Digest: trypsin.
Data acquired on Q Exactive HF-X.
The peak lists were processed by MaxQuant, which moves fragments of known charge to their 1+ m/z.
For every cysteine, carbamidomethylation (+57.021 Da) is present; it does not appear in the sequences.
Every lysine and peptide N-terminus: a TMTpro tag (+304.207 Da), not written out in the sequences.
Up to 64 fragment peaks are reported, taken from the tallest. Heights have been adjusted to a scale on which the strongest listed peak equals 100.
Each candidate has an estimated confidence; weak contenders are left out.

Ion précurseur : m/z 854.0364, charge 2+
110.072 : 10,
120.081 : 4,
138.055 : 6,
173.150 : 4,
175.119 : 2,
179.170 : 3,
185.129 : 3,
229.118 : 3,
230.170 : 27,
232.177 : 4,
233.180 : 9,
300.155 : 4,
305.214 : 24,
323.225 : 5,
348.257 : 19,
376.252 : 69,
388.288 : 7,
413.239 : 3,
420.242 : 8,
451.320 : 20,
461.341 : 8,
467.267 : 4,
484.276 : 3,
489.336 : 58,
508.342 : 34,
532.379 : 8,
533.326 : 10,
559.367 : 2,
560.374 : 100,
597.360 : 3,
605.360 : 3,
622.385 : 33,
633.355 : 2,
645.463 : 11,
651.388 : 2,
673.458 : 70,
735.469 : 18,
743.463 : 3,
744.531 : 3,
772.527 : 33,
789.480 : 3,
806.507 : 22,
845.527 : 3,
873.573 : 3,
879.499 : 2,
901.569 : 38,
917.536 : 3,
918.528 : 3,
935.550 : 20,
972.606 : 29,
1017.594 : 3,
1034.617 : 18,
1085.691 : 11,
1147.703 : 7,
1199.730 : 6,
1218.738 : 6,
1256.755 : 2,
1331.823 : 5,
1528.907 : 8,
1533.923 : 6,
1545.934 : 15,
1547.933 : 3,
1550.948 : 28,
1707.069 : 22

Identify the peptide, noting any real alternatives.
ALAIVEALNGK, probability 99%

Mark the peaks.
LA internal 185.13, VE internal 229.12, VEA internal 300.16, tag ion 305.21, a(1) 348.26, b(1) 376.25, AIVE internal 413.24, y(1) 451.32, a(2) 461.34, b(2) 489.34, y(2) 508.34, a(3) 532.38, b(3) 560.37, y(3)-NH3 605.36, y(3) 622.39, a(4) 645.46, b(4) 673.46, y(4) 735.47, a(5) 744.53, b(5) 772.53, y(5)-NH3 789.48, y(5) 806.51, prec-NH3 2+ 845.53, a(6) 873.57, b(6) 901.57, y(6)-H2O 917.54, y(6)-NH3 918.53, y(6) 935.55, b(7) 972.61, y(7)-NH3 1017.59, y(7) 1034.62, b(8) 1085.69, y(8) 1147.70, b(9) 1199.73, y(9) 1218.74, b(10) 1256.76, y(10) 1331.82, prec 1707.07